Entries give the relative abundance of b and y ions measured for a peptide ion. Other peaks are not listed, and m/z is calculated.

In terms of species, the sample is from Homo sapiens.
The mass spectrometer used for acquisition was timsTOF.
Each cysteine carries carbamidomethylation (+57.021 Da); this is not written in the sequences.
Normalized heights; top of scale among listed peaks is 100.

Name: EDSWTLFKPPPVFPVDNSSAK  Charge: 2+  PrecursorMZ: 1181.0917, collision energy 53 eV
392.214 [77] y4
619.236 [100] b5
732.320 [61] b6
817.405 [63] y8
1007.483 [60] b8
1160.595 [64] y11
1354.700 [99] y13

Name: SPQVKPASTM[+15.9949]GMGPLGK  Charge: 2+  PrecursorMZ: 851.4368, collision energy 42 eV
313.151 [42] b3
412.219 [100] b4
540.314 [77] b5
637.367 [39] b6
907.438 [8] y9
1162.559 [71] y12
1389.723 [19] y14

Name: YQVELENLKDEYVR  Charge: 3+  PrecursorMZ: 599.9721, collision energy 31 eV
437.251 [50] y3
566.293 [55] y4
639.838 [81] y10 2+
681.320 [41] y5
681.333 [48] b11 2+
704.359 [72] y11 2+
753.894 [42] y12 2+
809.415 [100] y6
922.499 [50] y7
1036.542 [29] y8

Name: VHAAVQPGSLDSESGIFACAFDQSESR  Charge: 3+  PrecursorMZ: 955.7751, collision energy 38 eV
308.172 [26] b3
379.209 [31] b4
391.194 [24] y3
424.225 [32] b9 2+
470.212 [25] y8 2+
478.226 [62] y4
478.277 [31] b5
538.280 [36] b11 2+
550.227 [56] y9 2+
581.796 [22] b12 2+
585.746 [29] y10 2+
606.284 [22] y5
606.336 [100] b6
646.318 [33] b13 2+
659.280 [70] y11 2+
689.833 [33] b14 2+
703.389 [20] b7
715.822 [20] y12 2+
718.344 [48] b15 2+
721.311 [50] y6
744.333 [24] y13 2+
760.410 [6] b8
774.886 [38] b16 2+
787.849 [28] y14 2+
847.442 [21] b9
848.420 [46] b17 2+
852.370 [8] y15 2+
868.380 [35] y7
883.939 [55] b18 2+
939.417 [62] y8
960.526 [3] b10
963.954 [16] b19 2+
999.473 [28] b20 2+
1053.458 [21] y19 2+
1073.007 [14] b21 2+
1075.553 [14] b11
1099.447 [21] y9
1130.495 [21] y21 2+
1130.521 [18] b22 2+
1162.585 [19] b12
1170.484 [49] y10
1194.524 [26] y22 2+
1194.550 [19] b23 2+
1238.066 [18] b24 2+
1291.628 [30] b13
1302.587 [7] b25 2+
1317.553 [22] y11
1430.637 [33] y12
1435.681 [13] b15
1548.765 [3] b16
1574.690 [18] y14
1695.834 [3] b17
1703.733 [17] y15

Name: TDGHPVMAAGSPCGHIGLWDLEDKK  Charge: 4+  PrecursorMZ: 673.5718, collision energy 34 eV
275.208 [42] y2
304.145 [39] b6 2+
411.162 [96] b4
467.237 [51] y7 2+
469.213 [68] b10 2+
508.215 [48] b5
519.277 [48] y4
552.290 [75] y9 2+
561.256 [37] b12 2+
607.283 [61] b6
608.832 [41] y10 2+
632.361 [76] y5
677.362 [55] y11 2+
738.311 [22] b15 2+
738.324 [47] b7
747.388 [55] y6
785.888 [50] y13 2+
794.853 [52] b16 2+
809.361 [58] b8
834.414 [64] y14 2+
877.930 [65] y15 2+
880.398 [17] b9
906.441 [100] y16 2+
933.468 [15] y7
937.420 [34] b10
972.946 [40] b19 2+
977.478 [17] y18 2+
1024.452 [27] b11
1103.573 [38] y9
1141.059 [42] y21 2+
1216.657 [16] y10

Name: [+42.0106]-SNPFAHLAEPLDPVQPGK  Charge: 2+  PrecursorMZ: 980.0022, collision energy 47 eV
301.187 [100] y3
341.146 [21] b3
429.246 [24] y4
488.214 [37] b4
559.251 [22] b5
625.367 [30] y6
696.310 [35] b6
740.394 [14] y7
809.394 [3] b7
880.431 [19] b8
950.531 [23] y9
1009.474 [35] b9
1079.573 [17] y10
1150.610 [23] y11
1219.611 [17] b11
1263.694 [9] y12
1334.638 [7] b12
1530.759 [29] b14
1658.817 [20] b15

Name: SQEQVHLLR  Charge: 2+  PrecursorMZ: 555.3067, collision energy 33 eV
216.098 [44] b2
345.140 [100] b3
401.287 [59] y3
473.199 [6] b4
538.346 [8] y4
637.414 [24] y5
709.326 [43] b6
765.473 [27] y6
894.516 [59] y7

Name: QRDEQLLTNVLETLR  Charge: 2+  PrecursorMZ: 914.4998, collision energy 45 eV
389.251 [65] y3
400.194 [77] b3
518.293 [100] y4
529.237 [55] b4
631.377 [95] y5
883.463 [73] b7
1098.554 [55] b9
1171.704 [32] y10
1299.763 [69] y11